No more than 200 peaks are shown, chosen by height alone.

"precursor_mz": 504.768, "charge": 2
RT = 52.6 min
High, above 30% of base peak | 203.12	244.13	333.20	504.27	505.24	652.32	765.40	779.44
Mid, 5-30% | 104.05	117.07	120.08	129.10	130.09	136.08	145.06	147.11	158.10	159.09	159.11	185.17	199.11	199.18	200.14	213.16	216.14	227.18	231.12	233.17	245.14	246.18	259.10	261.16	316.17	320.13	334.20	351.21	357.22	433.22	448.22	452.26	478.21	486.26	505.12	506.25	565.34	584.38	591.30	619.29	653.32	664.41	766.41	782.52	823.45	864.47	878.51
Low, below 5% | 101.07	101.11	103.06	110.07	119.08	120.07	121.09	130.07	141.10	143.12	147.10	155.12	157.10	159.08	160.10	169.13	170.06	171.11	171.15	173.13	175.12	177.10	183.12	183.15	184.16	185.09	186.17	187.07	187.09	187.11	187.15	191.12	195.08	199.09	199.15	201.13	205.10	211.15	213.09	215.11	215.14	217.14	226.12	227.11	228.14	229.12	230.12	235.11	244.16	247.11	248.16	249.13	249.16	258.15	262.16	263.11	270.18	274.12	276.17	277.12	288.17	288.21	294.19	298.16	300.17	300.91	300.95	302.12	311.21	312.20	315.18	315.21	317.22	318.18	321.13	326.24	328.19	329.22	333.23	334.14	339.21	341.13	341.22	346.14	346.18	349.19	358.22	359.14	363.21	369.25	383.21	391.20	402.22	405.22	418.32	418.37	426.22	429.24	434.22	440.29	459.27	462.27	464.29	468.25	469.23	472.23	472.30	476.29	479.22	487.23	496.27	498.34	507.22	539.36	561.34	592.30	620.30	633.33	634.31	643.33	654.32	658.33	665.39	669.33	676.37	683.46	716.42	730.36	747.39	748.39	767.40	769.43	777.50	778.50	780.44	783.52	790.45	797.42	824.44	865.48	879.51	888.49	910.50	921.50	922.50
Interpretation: SGVLFGDWK
Conf.: 0.99
Modifications: none
Theoretical neutral mass: 1007.5076 Da
Bond coverage: 7 of 8
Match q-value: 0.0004
From protein: 2,3,4,5-tetrahydropyridine-2,6-dicarboxylate N-acetyltransferase (dapD, A0AAW9JUV0)
Precursor neutral mass: 1007.521 Da
Assigned peaks: 147.11 [y1], 333.20 [y2], 448.22 [y3], 652.32 [y5], 765.40 [y6], 383.21 [y6²⁺], 864.47 [y7], 921.50 [y8], 145.06 [b2], 244.13 [b3], 357.22 [b4], 129.10 [y1-H2O], 130.09 [y1-NH3], 316.17 [y2-NH3], 487.23 [y4-H2O], 634.31 [y5-H2O], 747.39 [y6-H2O], 226.12 [b3-H2O], 339.21 [b4-H2O], 658.33 [b7-H2O], 117.07 [a2], 216.14 [a3], 329.22 [a4], 157.10 [internal-GV], 177.10 [internal-FG-CO], 185.17 [internal-VL-CO], 205.10 [internal-FG], 213.16 [internal-VL], 233.17 [internal-LF-CO], 261.16 [internal-LF], 270.18 [internal-GVL], 274.12 [internal-DW-CO], 302.12 [internal-DW], 318.18 [internal-LFG], 320.13 [internal-FGD], 359.14 [internal-GDW], 433.22 [internal-LFGD], 101.11 [imm(K)], 120.08 [imm(F)], 159.09 [imm(W)], 121.09 [imm(F) 13C], 160.10 [imm(W) 13C], 186.17 [internal-VL-CO 13C], 217.14 [a3 13C], 245.14 [b3 13C], 262.16 [internal-LF 13C], 321.13 [internal-FGD 13C], 334.20 [y2 13C], 358.22 [b4 13C], 434.22 [internal-LFGD 13C], 653.32 [y5 13C], 654.32 [y5 13C2], 766.41 [y6 13C], 767.40 [y6 13C2], 865.48 [y7 13C], 922.50 [y8 13C]
Likely interfering peptide: MVDVLTGFK [z=2] - 231.12 [b2], 294.19 [y2], 351.21 [y3], 452.26 [y4], 565.34 [y5], 664.41 [y6], 779.44 [y7], 878.51 [y8]

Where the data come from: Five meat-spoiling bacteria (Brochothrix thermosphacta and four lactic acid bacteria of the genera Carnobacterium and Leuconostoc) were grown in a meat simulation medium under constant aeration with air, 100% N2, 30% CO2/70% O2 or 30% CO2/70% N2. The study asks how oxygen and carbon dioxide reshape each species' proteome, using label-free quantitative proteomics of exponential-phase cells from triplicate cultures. Sample conditions: material: bacterial cells; medium: meat simulation medium; time: exponential growth phase. The protease here was trypsin. Spectra were recorded on Q Exactive HF-X using HCD fragmentation.